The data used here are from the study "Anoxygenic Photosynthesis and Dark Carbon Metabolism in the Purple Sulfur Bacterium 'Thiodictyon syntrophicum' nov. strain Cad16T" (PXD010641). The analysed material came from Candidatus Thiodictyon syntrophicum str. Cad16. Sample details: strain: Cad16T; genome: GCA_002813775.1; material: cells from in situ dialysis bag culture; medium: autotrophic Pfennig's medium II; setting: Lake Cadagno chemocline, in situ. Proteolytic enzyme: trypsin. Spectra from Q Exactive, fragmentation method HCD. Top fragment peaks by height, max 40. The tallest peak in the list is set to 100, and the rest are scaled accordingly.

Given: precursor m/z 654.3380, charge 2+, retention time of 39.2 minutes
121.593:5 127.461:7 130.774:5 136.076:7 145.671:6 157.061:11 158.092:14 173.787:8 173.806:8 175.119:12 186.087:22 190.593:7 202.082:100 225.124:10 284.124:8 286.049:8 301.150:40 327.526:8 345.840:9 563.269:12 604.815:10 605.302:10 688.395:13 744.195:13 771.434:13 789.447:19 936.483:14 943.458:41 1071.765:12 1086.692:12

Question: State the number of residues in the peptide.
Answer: Peptide length = 12 residues.

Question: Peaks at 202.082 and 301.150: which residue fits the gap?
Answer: It works out to 99.068, which fits valine (V) (residue mass 99.068).

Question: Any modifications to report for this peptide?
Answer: Yes. Modification entry: oxidation on M5.

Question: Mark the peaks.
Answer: [(158.092, "y1-NH3"), (175.119, "y1"), (202.082, "b2"), (284.124, "b3-NH3"), (301.150, "b3"), (688.395, "y6"), (771.434, "y7-H2O"), (789.447, "y7"), (936.483, "y8")]

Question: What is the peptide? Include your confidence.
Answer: SNVAM[Oxidation]TGEITLR
Posterior probability: 99%

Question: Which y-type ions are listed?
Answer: y1, y6, y7 and y8.

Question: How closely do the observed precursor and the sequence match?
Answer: The calculated value is m/z 654.3348, and the resulting error is +4.8 ppm.